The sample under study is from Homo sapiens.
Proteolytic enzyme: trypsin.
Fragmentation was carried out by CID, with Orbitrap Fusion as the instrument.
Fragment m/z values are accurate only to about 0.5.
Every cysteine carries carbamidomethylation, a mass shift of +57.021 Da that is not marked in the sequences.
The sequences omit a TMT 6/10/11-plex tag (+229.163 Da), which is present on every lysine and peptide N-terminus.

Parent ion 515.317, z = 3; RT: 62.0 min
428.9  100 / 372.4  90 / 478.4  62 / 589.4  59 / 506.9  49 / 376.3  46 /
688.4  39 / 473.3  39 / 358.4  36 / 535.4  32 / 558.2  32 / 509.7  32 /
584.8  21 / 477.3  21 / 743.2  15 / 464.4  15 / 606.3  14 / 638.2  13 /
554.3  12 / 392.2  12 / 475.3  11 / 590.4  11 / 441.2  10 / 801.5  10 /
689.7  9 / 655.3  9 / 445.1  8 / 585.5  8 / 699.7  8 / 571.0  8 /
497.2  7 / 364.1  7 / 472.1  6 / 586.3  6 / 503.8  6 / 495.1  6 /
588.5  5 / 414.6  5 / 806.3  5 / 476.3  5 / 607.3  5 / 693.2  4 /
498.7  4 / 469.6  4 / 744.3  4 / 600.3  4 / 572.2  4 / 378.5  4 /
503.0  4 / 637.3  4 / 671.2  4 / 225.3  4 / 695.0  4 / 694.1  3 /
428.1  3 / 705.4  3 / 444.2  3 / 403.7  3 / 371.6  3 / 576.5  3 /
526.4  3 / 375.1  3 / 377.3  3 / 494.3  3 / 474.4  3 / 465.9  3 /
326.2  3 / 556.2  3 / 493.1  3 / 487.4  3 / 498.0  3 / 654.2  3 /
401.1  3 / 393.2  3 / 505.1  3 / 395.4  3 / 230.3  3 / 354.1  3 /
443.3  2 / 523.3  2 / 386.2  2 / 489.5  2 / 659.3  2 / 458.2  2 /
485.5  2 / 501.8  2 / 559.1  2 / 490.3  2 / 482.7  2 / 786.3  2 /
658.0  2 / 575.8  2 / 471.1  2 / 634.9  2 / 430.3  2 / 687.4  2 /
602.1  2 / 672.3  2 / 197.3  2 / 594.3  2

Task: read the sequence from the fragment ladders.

Precursor at m/z 515.317 and 3+, hence neutral mass 1542.929 Da.

Stepping through the y ions from the C-terminus, beginning from water plus a proton (19.018):
y1 376.3: +357.3 = K(+229.16)
y2 475.3: +99.0 = V
y3 589.4: +114.1 = N
y4 688.4: +99.0 = V
y5 801.5: +113.1 = L/I
The gap from the last y ion to the whole peptide (MH+) is 742.4, which corresponds to maybe K(+229.16) + R, after taking off the terminal +229.16; order not shown

b series | from N-terminus | start H+ (1.007):
b2 443.3: +442.3 = maybe G + R, or N + V, after taking off the terminal +229.16; order not shown
b3 606.3: +163.0 = Y
b4 743.2: +136.9 = H

So far the sequence reads [442.3]YHLVNVK, with masses in place of the unread parts. Read L as L or I.

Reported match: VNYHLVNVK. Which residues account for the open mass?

442.3 = [+229.1629]-VN (calculated 442.274)
Peptide mass: 1542.929 Da (calculated).

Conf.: 99%
Fragment assignments:
mz,ion
376.3,y1 +K
475.3,y2 +V
589.4,y3 +N
688.4,y4 +V
801.5,y5 +L
443.3,b2 +VN
606.3,b3 +Y
743.2,b4 +H
372.4,b4++
428.9,b5++ +L
478.4,b6++ +V
535.4,b7++ +N
584.8,b8++ +V
377.3,y1 iso1
476.3,y2 iso1
590.4,y3 iso1
607.3,b3 iso1
744.3,b4 iso1